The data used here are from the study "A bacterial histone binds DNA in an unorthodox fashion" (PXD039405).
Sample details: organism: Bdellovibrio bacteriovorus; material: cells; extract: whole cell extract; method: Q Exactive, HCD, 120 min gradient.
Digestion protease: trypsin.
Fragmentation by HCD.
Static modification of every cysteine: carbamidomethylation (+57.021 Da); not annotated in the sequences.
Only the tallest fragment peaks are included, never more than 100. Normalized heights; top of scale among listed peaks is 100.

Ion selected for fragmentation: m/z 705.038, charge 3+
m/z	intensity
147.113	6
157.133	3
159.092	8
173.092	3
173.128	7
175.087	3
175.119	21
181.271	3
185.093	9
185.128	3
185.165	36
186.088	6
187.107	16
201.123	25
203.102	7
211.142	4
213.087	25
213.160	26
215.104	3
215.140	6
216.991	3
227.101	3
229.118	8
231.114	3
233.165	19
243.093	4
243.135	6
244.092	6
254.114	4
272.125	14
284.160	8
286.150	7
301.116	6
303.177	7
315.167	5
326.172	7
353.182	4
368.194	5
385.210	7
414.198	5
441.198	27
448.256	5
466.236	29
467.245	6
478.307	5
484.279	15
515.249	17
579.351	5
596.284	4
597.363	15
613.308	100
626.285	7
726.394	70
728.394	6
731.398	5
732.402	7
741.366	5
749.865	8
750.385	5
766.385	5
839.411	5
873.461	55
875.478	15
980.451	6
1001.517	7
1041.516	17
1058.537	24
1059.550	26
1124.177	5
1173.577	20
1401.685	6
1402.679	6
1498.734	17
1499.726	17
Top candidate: IVTTSLPDLDGQFIFYQR 0.99
Modifications: none | Calculated mass: 2112.0892 Da | Share of listed intensity explained: 73% | Protein match: Lipoprotein releasing system transmembrane protein (Bd1774, Q6MM69) | Organism: Bdellovibrio bacteriovorus | Residues the ladder does not order: I1-V2, T3-L6, D8-L9
Labelled peaks: y1 = 175.119, y2 = 303.177, y3 = 466.236, y4 = 613.308, y5 = 726.394, y6 = 873.461, y7 = 1001.517, y8 = 1058.537, y9 = 1173.577, y11 = 1401.685, y12 = 1498.734, y12 2+ = 749.865, b2 = 213.160, y2-NH3 = 286.150, y4-NH3 = 596.284, y8-NH3 = 1041.516, y12-NH3 2+ = 741.366, b5-H2O = 484.279, b6-H2O = 597.363, a2 = 185.165, int(VT-CO) = 173.128, int(PD-CO) = 185.093, int(GQ) = 186.088, int(VT) = 201.123, int(TT) = 203.102, int(LP) = 211.142, int(PD) = 213.087, int(DL) = 229.118, int(DGQ) = 301.116, int(LPD) = 326.172, int(LDGQ) = 414.198, int(PDLD) = 441.198, y8 isotope = 1059.550, y11 isotope = 1402.679, y12 isotope = 1499.726